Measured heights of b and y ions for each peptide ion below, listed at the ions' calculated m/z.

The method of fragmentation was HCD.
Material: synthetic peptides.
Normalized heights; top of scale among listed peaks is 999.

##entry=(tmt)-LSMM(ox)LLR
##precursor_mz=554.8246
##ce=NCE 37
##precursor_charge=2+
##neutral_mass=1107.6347
"peak_mz","Int.","Ion"
"175.119","999","y1"
"288.203","40","y2"
"343.254","170","b1"
"401.287","60","y3"
"430.286","100","b2"
"561.327","210","b3"
"708.362","180","b4"
"821.446","130","b5"

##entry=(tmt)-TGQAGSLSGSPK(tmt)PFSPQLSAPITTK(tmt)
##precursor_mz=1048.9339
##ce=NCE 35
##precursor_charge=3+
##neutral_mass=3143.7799
"peak_mz","Int.","Ion"
"331.218","130","b1"
"376.276","250","y1"
"388.239","90","b2"
"394.758","10","y5^2"
"430.276","10","y6^2"
"477.323","220","y2"
"516.298","260","b3"
"578.371","420","y3"
"587.335","150","b4"
"642.890","10","y10^2"
"644.357","100","b5"
"686.406","40","y11^2"
"691.455","60","y4"
"731.389","220","b6"
"765.438","579","b12^2"
"788.508","999","y5"
"808.466","20","y13^2"
"813.964","20","b13^2"
"844.473","160","b7"
"859.545","260","y6"
"887.499","240","b14^2"
"931.015","260","b15^2"
"931.505","310","b8"
"946.577","340","y7"
"979.541","10","b16^2"
"987.095","20","y14^2"
"988.526","160","b9"
"1035.622","80","y15^2"
"1043.570","210","b17^2"
"1059.661","150","y8"
"1075.558","330","b10"
"1079.138","20","y16^2"
"1100.112","80","b18^2"
"1107.649","20","y17^2"
"1143.628","130","b19^2"
"1151.165","20","y18^2"
"1172.611","20","b11"
"1179.147","90","b20^2"
"1187.720","50","y9"
"1207.707","20","y19^2"
"1251.223","10","y20^2"
"1279.733","20","y21^2"
"1284.215","20","b22^2"
"1284.772","360","y10"
"1315.252","20","y22^2"
"1371.804","130","y11"
"1407.792","20","y24^2"
"1518.873","20","y12"
"1529.869","120","b12"
"1615.926","200","y13"
"1861.022","30","b15"

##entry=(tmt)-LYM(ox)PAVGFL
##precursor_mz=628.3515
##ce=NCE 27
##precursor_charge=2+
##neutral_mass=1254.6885
"peak_mz","Int.","Ion"
"132.102","94","y1"
"279.170","437","y2"
"336.192","135","y3"
"435.260","73","y4"
"506.318","62","b2"
"603.350","83","y6"
"653.353","999","b3"
"821.443","562","b5"
"920.511","604","b6"
"977.533","770","b7"
"1124.601","62","b8"

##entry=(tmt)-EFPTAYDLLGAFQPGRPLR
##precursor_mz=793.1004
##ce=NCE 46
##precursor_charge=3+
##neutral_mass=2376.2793
"peak_mz","Int.","Ion"
"175.119","430","y1"
"271.182","50","y4^2"
"348.219","80","y6^2"
"359.213","999","b1"
"385.256","330","y3"
"485.783","70","y8^2"
"506.281","929","b2"
"541.357","30","y4"
"549.812","50","y10^2"
"603.334","60","b3"
"662.896","40","y12^2"
"695.431","110","y6"
"704.382","380","b4"
"775.419","519","b5"
"936.510","30","y17^2"
"938.482","90","b6"
"970.558","40","y8"
"1053.509","500","b7"
"1098.617","40","y10"
"1166.593","40","b8"

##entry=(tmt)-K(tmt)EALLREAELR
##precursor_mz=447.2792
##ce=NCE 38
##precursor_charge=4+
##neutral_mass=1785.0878
"peak_mz","Int.","Ion"
"175.119","559","y1"
"288.203","999","y2"
"294.218","70","b1^2"
"358.739","320","b2^2"
"387.217","20","y6^2"
"390.597","130","b6^3"
"394.258","629","b3^2"
"417.246","110","y3"
"433.611","90","b7^3"
"443.759","30","y7^2"
"450.800","689","b4^2"
"457.290","130","b8^3"
"488.283","260","y4"
"500.301","559","y8^2"
"507.342","200","b5^2"
"535.819","170","y9^2"
"537.999","100","b10^3"
"600.341","90","y10^2"
"617.325","210","y5"
"649.913","10","b7^2"
"716.471","20","b2"
"749.953","20","b9^2"
"787.508","10","b3"

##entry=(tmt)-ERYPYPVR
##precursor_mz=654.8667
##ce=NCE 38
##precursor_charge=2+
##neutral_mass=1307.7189
"peak_mz","Int.","Ion"
"175.119","999","y1"
"359.213","70","b1"
"371.240","100","y3"
"469.750","70","b5^2"
"475.764","230","y7^2"
"515.314","170","b2"
"518.277","180","b6^2"
"567.811","200","b7^2"
"631.356","180","y5"
"794.420","210","y6"
"938.493","130","b5"
"1134.615","320","b7"

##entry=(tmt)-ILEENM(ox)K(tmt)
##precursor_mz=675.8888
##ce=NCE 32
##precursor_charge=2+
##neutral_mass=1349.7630
"peak_mz","Int.","Ion"
"343.254","999","b1"
"376.276","285","y1"
"456.338","428","b2"
"585.381","428","b3"
"637.354","143","y3"
"714.424","285","b4"
"766.397","143","y4"
"828.466","143","b5"
"895.439","143","y5"
"1008.523","285","y6"

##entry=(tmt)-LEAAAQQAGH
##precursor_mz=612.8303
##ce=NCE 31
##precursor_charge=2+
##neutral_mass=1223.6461
"peak_mz","Int.","Ion"
"156.077","999","y1"
"213.098","480","y2"
"284.135","240","y3"
"343.254","50","b1"
"412.194","40","y4"
"472.297","60","b2"
"540.253","10","y5"
"543.334","80","b3"
"611.290","20","y6"
"614.371","230","b4"
"685.408","200","b5"
"753.364","30","y8"
"813.467","200","b6"
"882.406","10","y9"
"941.525","150","b7"
"1012.562","150","b8"
"1069.584","210","b9"

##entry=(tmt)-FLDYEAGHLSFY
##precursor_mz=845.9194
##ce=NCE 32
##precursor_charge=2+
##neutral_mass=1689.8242
"peak_mz","Int.","Ion"
"182.081","10","y1"
"329.150","40","y2"
"377.239","40","b1"
"490.323","30","b2"
"581.790","799","b8^2"
"605.350","220","b3"
"638.332","260","b9^2"
"666.325","30","y5"
"681.848","370","b10^2"
"723.346","20","y6"
"755.382","50","b11^2"
"768.413","70","b4"
"794.383","10","y7"
"897.456","250","b5"
"968.493","240","b6"
"1025.514","999","b7"
"1086.489","10","y9"
"1162.573","80","b8"

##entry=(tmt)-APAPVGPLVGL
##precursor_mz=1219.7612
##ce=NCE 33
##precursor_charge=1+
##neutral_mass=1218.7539
"peak_mz","Int.","Ion"
"288.192","60","y3"
"301.207","679","b1"
"398.260","160","b2"
"469.297","999","b3"
"498.329","170","y5"
"555.350","180","y6"
"566.350","100","b4"
"654.419","20","y7"
"665.418","729","b5"
"722.440","440","b6"
"751.471","500","y8"
"819.493","30","b7"
"822.508","50","y9"
"919.561","320","y10"
"932.577","290","b8"
"1031.645","290","b9"
"1088.667","70","b10"

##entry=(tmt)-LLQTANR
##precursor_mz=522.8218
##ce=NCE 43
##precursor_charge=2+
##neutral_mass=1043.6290
"peak_mz","Int.","Ion"
"175.119","999","y1"
"289.162","90","y2"
"343.254","869","b1"
"360.199","160","y3"
"456.338","859","b2"
"461.247","190","y4"
"584.397","809","b3"
"589.305","190","y5"
"685.445","380","b4"
"702.389","500","y6"
"756.482","180","b5"

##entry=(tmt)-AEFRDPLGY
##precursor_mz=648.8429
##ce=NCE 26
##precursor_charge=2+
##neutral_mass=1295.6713
"peak_mz","Int.","Ion"
"182.081","50","y1"
"239.103","110","y2"
"301.207","60","b1"
"367.213","60","b4^2"
"424.727","999","b5^2"
"430.250","200","b2"
"449.239","180","y4"
"529.795","180","b7^2"
"558.306","170","b8^2"
"564.266","50","y5"
"577.318","30","b3"
"720.367","30","y6"
"733.419","30","b4"
"848.446","170","b5"
"867.436","270","y7"

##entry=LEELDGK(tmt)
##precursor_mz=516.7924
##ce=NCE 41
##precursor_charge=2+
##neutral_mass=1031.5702
"peak_mz","Int.","Ion"
"243.134","889","b2"
"372.177","190","b3"
"376.276","320","y1"
"433.297","999","y2"
"548.324","709","y3"
"661.408","290","y4"
"790.451","190","y5"
"919.493","30","y6"

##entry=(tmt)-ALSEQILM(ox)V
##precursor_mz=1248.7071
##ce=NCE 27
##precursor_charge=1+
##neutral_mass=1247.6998
"peak_mz","Int.","Ion"
"265.122","20","y2"
"301.207","60","b1"
"378.206","30","y3"
"414.291","150","b2"
"491.290","10","y4"
"501.323","110","b3"
"619.348","10","y5"
"630.366","280","b4"
"758.425","649","b5"
"871.509","999","b6"
"948.507","20","y8"
"984.593","899","b7"
"1131.628","330","b8"